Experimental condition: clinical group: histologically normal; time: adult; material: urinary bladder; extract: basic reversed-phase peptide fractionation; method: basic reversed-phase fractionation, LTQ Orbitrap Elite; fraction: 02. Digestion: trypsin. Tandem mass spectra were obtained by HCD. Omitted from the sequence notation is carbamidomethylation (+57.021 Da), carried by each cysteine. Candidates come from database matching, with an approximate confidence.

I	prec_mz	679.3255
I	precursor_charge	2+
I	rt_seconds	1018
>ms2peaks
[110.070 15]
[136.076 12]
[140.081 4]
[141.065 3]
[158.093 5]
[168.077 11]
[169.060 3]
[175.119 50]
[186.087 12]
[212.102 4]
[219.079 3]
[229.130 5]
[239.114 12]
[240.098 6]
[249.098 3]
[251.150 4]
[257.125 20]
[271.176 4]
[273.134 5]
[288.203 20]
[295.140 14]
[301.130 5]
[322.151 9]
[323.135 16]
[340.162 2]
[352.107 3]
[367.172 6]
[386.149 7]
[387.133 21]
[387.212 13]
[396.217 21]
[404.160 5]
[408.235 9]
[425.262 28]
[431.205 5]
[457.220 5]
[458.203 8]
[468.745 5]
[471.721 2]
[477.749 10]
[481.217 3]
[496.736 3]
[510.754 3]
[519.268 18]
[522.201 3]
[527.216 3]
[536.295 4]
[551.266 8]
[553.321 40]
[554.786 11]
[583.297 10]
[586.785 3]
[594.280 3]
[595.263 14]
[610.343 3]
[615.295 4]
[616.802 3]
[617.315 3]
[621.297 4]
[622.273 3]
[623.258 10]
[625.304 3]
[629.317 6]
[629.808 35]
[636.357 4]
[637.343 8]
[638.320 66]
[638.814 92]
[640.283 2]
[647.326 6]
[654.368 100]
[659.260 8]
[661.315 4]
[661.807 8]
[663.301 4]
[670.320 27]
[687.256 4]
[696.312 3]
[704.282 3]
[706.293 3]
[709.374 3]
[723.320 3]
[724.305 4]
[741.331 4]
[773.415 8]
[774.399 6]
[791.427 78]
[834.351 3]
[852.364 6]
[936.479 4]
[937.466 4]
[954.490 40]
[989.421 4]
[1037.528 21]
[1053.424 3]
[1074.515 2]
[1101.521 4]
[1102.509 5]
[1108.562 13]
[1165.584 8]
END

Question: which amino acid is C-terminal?
That is arginine (R).

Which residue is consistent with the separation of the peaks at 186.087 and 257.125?
The interval measures 71.038 and matches alanine (A), residue mass 71.037.

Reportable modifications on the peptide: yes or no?
Yes, the peptide is modified: oxidation on M4.

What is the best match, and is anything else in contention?
#1 QGAM[Oxidation]YHTQHLR [very strong]

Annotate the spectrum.
654.368 (y5); 791.427 (y6); 175.119 (y1); 553.321 (y4); 954.490 (y7); 425.262 (y3); 670.320 (precursor-H2O++); 396.217 (y6++); 387.133 (b4-NH3); 1037.528 (y8-CH4SO); 257.125 (b3); 288.203 (y2); 519.268 (y8-CH4SO++); 110.070 (imm. H); 1108.562 (y9-CH4SO); 387.212 (y6-H2O++); 239.114 (b3-H2O); 136.076 (imm. Y); 186.087 (b2); 554.786 (y9-CH4SO++); 168.077 (b2-H2O); 583.297 (y10-CH4SO++); 477.749 (y7++); 408.235 (y3-NH3); 773.415 (y6-H2O); 551.266 (y8++); 637.343 (y5-NH3); 1165.584 (y10-CH4SO); 386.149 (b4-H2O); 774.399 (y6-NH3); 367.172 (int HTQ); 240.098 (b3-NH3); 647.326 (precursor-CH4SO++); 158.093 (a2); 404.160 (b4); 229.130 (a3); 301.130 (int YH); 468.745 (y7-H2O++); 273.134 (int YH-CO); 615.295 (y10++); 936.479 (y7-H2O); 636.357 (y5-H2O); 251.150 (int HL); 937.466 (y7-NH3); 536.295 (y4-NH3); 687.256 (b6-NH3); 1101.521 (y8); 271.176 (y2-NH3); 741.331 (b7-CH4SO); 169.060 (b2-NH3); 219.079 (int AM[Oxidation]); 586.785 (y9++); 527.216 (b9-NH3++); 704.282 (b6); 1053.424 (b9-NH3); 640.283 (b6-CH4SO); 340.162 (b4-CH4SO)

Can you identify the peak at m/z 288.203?
For m/z 288.203, the assignment is y2: the last 2 residues (LR), charge 1+.

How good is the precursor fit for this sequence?
Theory gives m/z 679.3251; the error is then +0.5 ppm.